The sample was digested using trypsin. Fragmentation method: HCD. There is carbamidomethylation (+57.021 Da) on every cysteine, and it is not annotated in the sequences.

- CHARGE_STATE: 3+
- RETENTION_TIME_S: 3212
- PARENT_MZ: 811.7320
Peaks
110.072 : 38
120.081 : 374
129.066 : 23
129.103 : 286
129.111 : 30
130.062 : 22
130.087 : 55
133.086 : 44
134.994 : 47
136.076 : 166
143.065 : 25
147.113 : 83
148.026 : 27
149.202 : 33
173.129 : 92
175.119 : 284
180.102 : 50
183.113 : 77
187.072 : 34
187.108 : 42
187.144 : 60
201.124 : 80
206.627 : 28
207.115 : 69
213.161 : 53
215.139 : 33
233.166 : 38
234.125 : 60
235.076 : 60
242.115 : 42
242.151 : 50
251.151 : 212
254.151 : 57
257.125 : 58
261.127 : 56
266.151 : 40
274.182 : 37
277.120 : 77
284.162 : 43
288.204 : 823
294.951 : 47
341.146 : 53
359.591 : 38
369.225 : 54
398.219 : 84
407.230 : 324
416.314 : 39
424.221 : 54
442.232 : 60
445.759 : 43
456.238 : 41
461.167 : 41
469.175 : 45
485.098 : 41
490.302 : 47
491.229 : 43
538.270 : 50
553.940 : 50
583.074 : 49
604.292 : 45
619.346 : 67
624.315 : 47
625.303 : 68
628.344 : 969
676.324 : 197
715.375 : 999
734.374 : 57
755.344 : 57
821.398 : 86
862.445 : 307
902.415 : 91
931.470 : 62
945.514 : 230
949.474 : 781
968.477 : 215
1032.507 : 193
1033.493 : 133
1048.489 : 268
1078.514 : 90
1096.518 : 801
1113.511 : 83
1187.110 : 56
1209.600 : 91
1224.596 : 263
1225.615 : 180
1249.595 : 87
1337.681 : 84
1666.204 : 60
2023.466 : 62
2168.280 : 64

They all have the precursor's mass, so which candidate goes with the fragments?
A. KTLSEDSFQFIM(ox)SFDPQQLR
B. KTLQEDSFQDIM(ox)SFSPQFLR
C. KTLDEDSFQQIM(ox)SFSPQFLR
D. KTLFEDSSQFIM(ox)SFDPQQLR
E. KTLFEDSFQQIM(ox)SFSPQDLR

Answer: E
Per candidate, the matched b and y ions number 2 for A, 4 for B, 2 for C, 6 for D and 16 for E.

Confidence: 99%
Ion assignments:
120.081,F immonium
175.119,y1
187.144,TL-CO internal
215.139,TL internal
235.076,M(ox)S internal
242.151,QI internal
257.125,QQ internal
261.127,IM(ox) internal
266.151,y4^2+
277.120,FE internal
288.204,y2
341.146,PQD internal
469.175,M(ox)SFS internal
490.302,b4
491.229,SFQQ internal
604.292,b10-NH3^2+
619.346,b5
628.344,y5
715.375,y6
734.374,b6
821.398,b7
862.445,y7
931.470,y8-H2O
949.474,y8
968.477,b8
1032.507,y9-CH4SO
1078.514,b9-H2O
1096.518,b9
1209.600,y10
1224.596,b10
1337.681,b11